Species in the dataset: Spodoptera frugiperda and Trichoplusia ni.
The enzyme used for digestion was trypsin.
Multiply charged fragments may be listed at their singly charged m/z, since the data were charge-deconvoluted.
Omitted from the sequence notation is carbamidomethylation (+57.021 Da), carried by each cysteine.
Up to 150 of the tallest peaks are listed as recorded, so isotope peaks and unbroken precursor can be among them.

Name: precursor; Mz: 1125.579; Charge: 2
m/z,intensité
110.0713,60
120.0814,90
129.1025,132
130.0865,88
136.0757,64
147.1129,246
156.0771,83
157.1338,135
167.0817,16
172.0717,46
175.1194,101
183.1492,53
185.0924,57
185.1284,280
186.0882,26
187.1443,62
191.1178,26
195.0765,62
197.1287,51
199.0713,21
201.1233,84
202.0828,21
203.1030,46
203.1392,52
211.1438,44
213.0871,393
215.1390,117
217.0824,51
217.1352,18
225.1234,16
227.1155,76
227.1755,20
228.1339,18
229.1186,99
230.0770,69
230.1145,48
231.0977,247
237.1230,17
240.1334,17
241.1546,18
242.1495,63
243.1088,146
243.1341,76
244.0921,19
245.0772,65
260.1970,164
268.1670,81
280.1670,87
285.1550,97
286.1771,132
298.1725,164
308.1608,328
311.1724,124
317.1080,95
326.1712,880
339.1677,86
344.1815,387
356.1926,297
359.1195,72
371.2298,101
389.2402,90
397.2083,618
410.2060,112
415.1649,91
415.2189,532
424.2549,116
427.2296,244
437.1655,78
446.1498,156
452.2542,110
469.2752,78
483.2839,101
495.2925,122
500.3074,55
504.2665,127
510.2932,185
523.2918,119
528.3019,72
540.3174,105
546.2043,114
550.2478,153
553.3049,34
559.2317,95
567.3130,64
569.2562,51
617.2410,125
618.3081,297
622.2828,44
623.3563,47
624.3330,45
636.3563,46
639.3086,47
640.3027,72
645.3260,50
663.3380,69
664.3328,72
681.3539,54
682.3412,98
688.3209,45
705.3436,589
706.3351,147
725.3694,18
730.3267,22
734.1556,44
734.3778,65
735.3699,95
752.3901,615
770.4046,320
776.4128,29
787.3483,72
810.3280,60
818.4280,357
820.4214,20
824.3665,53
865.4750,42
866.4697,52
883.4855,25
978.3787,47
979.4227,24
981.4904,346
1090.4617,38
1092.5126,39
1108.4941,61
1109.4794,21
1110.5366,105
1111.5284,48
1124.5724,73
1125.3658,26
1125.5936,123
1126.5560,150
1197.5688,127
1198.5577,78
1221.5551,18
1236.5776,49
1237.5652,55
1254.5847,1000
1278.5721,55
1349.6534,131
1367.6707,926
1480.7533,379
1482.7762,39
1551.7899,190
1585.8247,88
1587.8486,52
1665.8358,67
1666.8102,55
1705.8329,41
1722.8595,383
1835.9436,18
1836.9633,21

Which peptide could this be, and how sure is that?
ETIALGNAILGSEYLSNDEIK (99%)

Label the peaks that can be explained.
129.1025 [y1-H2O] | 130.0865 [y1-NH3] | 136.0757 [Imm-Y] | 147.1129 [y1] | 157.1338 [IA-CO internal] | 172.0717 [GN internal] | 185.1284 [IA internal] | 186.0882 [NA internal] | 187.1443 [TI-CO internal] | 197.1287 [TI-H2O internal] | 199.0713 [SE-H2O internal] | 201.1233 [LS internal] | 202.0828 [SN internal] | 203.1030 [a2] | 213.0871 [b2-H2O] | 215.1390 [TI internal] | 217.0824 [SE internal] | 225.1234 [EI-H2O internal] | 227.1755 [IL internal] | 230.0770 [ND internal] | 231.0977 [b2] | 242.1495 [ALG internal] | 243.1088 [GNA internal] | 243.1341 [EI internal] | 245.0772 [DE internal] | 260.1970 [y2] | 268.1670 [TIA-H2O internal] | 285.1550 [LGN internal] | 286.1771 [TIA internal] | 317.1080 [SND internal] | 326.1712 [b3-H2O] | 344.1815 [b3] | 356.1926 [ALGN internal] | 359.1195 [NDE internal] | 371.2298 [y3-H2O] | 389.2402 [y3] | 397.2083 [b4-H2O] | 415.2189 [b4] | 437.1655 [GSEY internal] | 446.1498 [SNDE internal] | 500.3074 [a5] | 504.2665 [y4] | 510.2932 [b5-H2O] | 528.3019 [b5] | 567.3130 [b6-H2O] | 618.3081 [y5] | 681.3539 [b7-H2O] | 682.3412 [b7-NH3] | 688.3209 [y6-NH3] | 705.3436 [y6] | 752.3901 [b8-H2O] | 770.4046 [b8] | 818.4280 [y7] | 865.4750 [b9-H2O] | 866.4697 [b9-NH3] | 883.4855 [b9] | 981.4904 [y8] | 1092.5126 [y9-H2O] | 1110.5366 [y9] | 1197.5688 [y10] | 1236.5776 [y11-H2O] | 1237.5652 [y11-NH3] | 1254.5847 [y11] | 1349.6534 [y12-H2O] | 1367.6707 [y12] | 1480.7533 [y13] | 1551.7899 [y14] | 1665.8358 [y15] | 1705.8329 [y16-NH3] | 1722.8595 [y16] | 1835.9436 [y17]

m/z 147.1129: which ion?
Peak at m/z 147.1129, assigned y1: the last residue (K), charge 1+.

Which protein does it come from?
Exosome complex component RRP40 (LOC126912489, A0A2H1WJT5, Spodoptera frugiperda), residues 201 to 221.

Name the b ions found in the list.
b2, b3, b4, b5, b8 and b9.

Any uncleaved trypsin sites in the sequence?
None were missed.